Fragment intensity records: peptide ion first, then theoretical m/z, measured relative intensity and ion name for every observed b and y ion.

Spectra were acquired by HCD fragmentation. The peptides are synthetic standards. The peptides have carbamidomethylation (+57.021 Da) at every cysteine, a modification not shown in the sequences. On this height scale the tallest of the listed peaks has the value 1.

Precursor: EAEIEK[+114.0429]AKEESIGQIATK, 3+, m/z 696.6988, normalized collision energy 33
147.113;0.19 (y1)
201.087;0.40 (b2)
248.160;0.38 (y2)
319.198;0.52 (y3)
330.130;0.35 (b3)
432.282;0.25 (y4)
443.214;0.16 (b4)
560.340;0.10 (y5)
602.333;0.15 (y11 2+)
617.362;1.00 (y6)
637.851;0.15 (y12 2+)
730.446;0.32 (y7)
758.920;0.63 (y13 2+)
817.478;0.45 (y8)
823.441;0.98 (y14 2+)
879.983;0.58 (y15 2+)
885.431;0.06 (b7)
944.505;0.38 (y16 2+)
946.520;0.30 (y9)
980.023;0.08 (y17 2+)
1075.563;0.42 (y10)
1203.658;0.19 (y11)
1274.695;0.19 (y12)

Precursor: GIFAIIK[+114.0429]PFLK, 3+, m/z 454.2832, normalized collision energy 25
147.113;0.08 (y1)
171.113;0.39 (b2)
252.663;0.07 (y4 2+)
260.197;0.09 (y2)
318.181;0.13 (b3)
373.732;0.16 (y5 2+)
389.218;0.17 (b4)
407.265;0.03 (y3)
430.274;0.38 (y6 2+)
486.816;0.70 (y7 2+)
502.302;0.14 (b5)
504.318;1.00 (y4)
522.334;0.16 (y8 2+)
595.868;0.66 (y9 2+)
615.386;0.03 (b6)
746.456;0.62 (y5)
859.540;0.72 (y6)
972.624;0.33 (y7)
1043.661;0.06 (y8)

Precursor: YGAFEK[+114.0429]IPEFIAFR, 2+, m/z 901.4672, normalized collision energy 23
175.119;0.03 (y1)
221.092;0.01 (b2)
292.129;0.04 (b3)
322.187;0.03 (y2)
393.224;0.09 (y3)
439.198;0.03 (b4)
506.309;0.03 (y4)
568.240;0.07 (b5)
617.851;0.01 (y9 2+)
653.377;0.04 (y5)
682.372;0.04 (y10 2+)
755.906;0.17 (y11 2+)
782.420;0.02 (y6)
791.425;0.08 (y12 2+)
810.378;0.20 (b6)
819.936;0.04 (y13 2+)
879.472;1.00 (y7)
923.462;0.65 (b7)
992.556;0.24 (y8)
1149.557;0.02 (b9)
1234.694;0.11 (y9)
1296.626;0.02 (b10)
1363.737;0.06 (y10)
1409.710;0.03 (b11)
1480.747;0.01 (b12)
1627.816;0.01 (b13)

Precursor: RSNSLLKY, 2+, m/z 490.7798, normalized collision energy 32
182.081;0.09 (y1)
310.176;0.27 (y2)
358.183;0.02 (b3)
400.243;0.01 (b7 2+)
423.260;0.02 (y3)
445.215;0.25 (b4)
558.299;0.57 (b5)
671.383;1.00 (b6)
799.478;0.09 (b7)

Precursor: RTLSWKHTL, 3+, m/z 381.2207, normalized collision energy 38
132.102;0.31 (y1)
233.150;0.19 (y2)
258.156;1.00 (b2)
370.208;0.31 (y3)
371.240;0.67 (b3)
458.272;0.45 (b4)
498.303;0.10 (y4)
644.352;0.31 (b5)
772.446;0.36 (b6)

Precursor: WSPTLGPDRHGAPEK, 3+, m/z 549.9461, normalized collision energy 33
147.113;0.12 (y1)
274.119;0.16 (b2)
276.155;0.02 (y2)
373.208;0.31 (y3)
397.717;0.03 (y7 2+)
444.245;0.04 (y4)
501.267;0.07 (y5)
503.757;0.08 (y9 2+)
532.268;0.39 (y10 2+)
588.810;0.35 (y11 2+)
638.326;0.03 (y6)
639.333;0.35 (y12 2+)
687.860;1.00 (y13 2+)
731.376;0.26 (y14 2+)
794.427;0.05 (y7)
1006.506;0.05 (y9)
1063.528;0.09 (y10)
1176.612;0.03 (y11)
1277.660;0.01 (y12)

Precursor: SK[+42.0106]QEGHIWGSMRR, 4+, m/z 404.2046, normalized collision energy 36
175.119;0.52 (y1)
231.634;0.02 (y3 2+)
258.145;0.19 (b2)
275.150;0.02 (y4 2+)
303.661;0.26 (y5 2+)
331.220;0.01 (y2)
348.184;0.23 (y8 3+)
367.191;0.08 (y9 3+)
386.203;0.05 (b3)
396.700;1.00 (y6 2+)
453.242;0.88 (y7 2+)
521.772;0.09 (y8 2+)
549.293;0.02 (y4)
550.283;0.39 (y9 2+)
572.267;0.02 (b5)
606.314;0.27 (y5)
614.804;0.21 (y10 2+)
678.833;0.02 (y11 2+)
792.393;0.19 (y6)
905.477;0.06 (y7)

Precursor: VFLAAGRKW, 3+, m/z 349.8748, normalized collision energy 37
205.097;0.03 (y1)
247.144;0.05 (b2)
273.661;0.01 (y4 2+)
309.180;0.17 (y5 2+)
333.192;0.18 (y2)
344.698;0.12 (y6 2+)
401.240;0.02 (y7 2+)
431.265;0.14 (b4)
489.293;0.02 (y3)
502.302;0.24 (b5)
546.315;0.29 (y4)
617.352;0.65 (y5)
688.389;1.00 (y6)
801.473;0.09 (y7)

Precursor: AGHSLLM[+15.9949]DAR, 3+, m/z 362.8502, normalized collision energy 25
129.066;0.03 (b2)
175.119;0.14 (y1)
233.624;0.02 (b5 2+)
246.156;1.00 (y2)
254.613;0.15 (y4 2+)
266.125;0.10 (b3)
290.166;0.06 (b6 2+)
311.155;0.11 (y5 2+)
353.157;0.15 (b4)
361.183;0.98 (y3)
363.684;0.02 (b7 2+)
466.241;0.46 (b5)
508.218;0.75 (y4)
579.325;0.32 (b6)
621.302;0.04 (y5)

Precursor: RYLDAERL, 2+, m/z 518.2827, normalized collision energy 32
132.102;0.09 (y1)
288.203;0.21 (y2)
320.172;0.04 (b2)
417.246;0.02 (y3)
433.256;0.09 (b3)
452.735;0.26 (b7 2+)
488.283;0.77 (y4)
548.283;1.00 (b4)
603.310;0.16 (y5)
619.320;0.23 (b5)
716.394;0.16 (y6)
748.362;0.37 (b6)
879.457;0.23 (y7)

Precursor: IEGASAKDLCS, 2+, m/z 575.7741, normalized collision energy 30
106.050;0.07 (y1)
243.134;0.87 (b2)
266.081;0.23 (y2)
300.155;0.42 (b3)
371.193;0.08 (b4)
379.165;0.02 (y3)
519.232;0.02 (y10 2+)
523.253;0.03 (b10 2+)
529.262;0.01 (b6)
622.286;0.13 (y5)
693.324;0.13 (y6)
772.384;0.10 (b8)
780.356;0.32 (y7)
851.393;0.08 (y8)
885.468;0.12 (b9)
908.414;1.00 (y9)
1037.457;0.27 (y10)
1045.498;0.02 (b10)